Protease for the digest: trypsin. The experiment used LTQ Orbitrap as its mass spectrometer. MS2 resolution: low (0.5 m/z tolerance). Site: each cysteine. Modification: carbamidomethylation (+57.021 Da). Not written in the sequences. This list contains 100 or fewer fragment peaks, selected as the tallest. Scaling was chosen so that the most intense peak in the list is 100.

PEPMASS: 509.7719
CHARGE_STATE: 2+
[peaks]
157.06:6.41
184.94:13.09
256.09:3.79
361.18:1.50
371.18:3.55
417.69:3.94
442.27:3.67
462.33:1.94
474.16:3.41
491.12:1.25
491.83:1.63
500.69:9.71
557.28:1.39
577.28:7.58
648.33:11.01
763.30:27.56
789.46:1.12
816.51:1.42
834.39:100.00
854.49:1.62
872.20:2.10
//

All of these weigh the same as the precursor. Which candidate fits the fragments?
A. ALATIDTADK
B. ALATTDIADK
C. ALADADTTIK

Final answer: C, ALADADTTIK.

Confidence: secure, 99%
Fragment ions:
mz,ion
157.06,a2
184.94,b2
256.09,b3
361.18,y3
371.18,b4
417.69,y8^2+
442.27,b5
462.33,y4
474.16,y9^2+
500.69,precursor-H2O^2+
557.28,b6
577.28,y5
648.33,y6
763.30,y7
834.39,y8
854.49,b9-H2O
872.20,b9